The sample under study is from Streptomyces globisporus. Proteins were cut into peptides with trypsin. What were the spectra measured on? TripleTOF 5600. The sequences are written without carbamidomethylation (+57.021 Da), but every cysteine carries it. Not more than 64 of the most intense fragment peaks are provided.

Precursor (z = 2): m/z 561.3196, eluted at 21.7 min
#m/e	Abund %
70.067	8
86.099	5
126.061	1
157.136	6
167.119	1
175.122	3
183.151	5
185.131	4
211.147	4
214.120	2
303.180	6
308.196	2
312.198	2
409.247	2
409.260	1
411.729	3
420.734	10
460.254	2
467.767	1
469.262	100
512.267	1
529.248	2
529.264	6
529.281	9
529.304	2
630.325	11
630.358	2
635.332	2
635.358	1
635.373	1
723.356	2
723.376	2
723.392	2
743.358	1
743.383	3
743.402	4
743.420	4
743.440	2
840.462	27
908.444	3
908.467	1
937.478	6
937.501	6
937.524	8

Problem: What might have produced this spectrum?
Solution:
- ALPPLTPEQR, very strong, 99%

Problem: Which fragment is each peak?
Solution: 70.067 immonium P, 86.099 immonium L/I, 157.136 a2, 167.119 b2-H2O, 175.122 y1, 183.151 LP-CO internal, 185.131 b2, 211.147 LP internal, 303.180 y2, 409.247 PPLT internal, 411.729 y7-H2O^2+, 420.734 y7^2+, 460.254 y8-H2O^2+, 469.262 y8^2+, 529.281 y4, 630.325 y5, 743.402 y6, 840.462 y7, 937.501 y8